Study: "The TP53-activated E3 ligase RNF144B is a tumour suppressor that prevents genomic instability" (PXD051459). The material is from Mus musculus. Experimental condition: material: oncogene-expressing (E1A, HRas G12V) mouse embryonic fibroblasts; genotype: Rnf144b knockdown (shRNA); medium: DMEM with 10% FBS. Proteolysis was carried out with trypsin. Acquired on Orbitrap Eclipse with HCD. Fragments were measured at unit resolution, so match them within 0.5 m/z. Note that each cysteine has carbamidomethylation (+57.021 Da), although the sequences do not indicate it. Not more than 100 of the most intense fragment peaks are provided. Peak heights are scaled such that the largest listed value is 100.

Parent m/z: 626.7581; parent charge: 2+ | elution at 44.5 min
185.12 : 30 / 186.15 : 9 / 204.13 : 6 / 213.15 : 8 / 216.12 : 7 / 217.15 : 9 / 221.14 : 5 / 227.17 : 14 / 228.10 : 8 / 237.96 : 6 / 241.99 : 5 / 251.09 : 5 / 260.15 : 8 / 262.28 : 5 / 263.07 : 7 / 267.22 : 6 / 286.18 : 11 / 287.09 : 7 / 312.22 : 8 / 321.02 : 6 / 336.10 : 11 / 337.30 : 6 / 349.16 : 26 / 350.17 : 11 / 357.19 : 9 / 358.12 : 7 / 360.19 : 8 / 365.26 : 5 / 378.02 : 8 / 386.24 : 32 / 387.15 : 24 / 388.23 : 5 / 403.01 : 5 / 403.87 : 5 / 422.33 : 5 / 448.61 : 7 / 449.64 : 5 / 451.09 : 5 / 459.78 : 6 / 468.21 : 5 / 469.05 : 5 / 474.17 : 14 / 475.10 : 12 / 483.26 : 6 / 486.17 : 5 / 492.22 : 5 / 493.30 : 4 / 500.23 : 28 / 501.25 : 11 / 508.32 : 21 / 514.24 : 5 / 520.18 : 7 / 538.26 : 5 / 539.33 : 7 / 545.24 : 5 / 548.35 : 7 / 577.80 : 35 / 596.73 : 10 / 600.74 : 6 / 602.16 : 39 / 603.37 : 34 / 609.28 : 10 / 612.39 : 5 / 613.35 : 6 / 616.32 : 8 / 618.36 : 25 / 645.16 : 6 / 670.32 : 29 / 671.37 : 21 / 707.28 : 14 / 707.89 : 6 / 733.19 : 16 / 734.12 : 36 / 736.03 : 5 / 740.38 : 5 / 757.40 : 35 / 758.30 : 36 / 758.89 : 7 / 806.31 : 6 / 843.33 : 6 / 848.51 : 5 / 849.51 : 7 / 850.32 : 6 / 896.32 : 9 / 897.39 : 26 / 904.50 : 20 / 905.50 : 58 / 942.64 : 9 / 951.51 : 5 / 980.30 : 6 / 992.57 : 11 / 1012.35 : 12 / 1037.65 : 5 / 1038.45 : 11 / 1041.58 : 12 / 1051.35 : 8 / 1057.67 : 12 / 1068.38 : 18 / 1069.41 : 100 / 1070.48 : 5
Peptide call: ALGDYMGASCHA (prob. 90%)
Intensity explained: 15% | Bonds covered: 8 of 11 | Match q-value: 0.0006 | Protein match: Eukaryotic initiation factor 4A-I (Eif4a1, P60843) | Peptide ends: one end was not made by the enzyme
Annotation:
mz,ion
185.12,b2
227.17,y2
357.19,b4
387.15,y3
388.23,y3 iso1
474.17,y4
492.22,a5
520.18,b5
545.24,y5
602.16,y6
733.19,y7
896.32,y8
1068.38,y10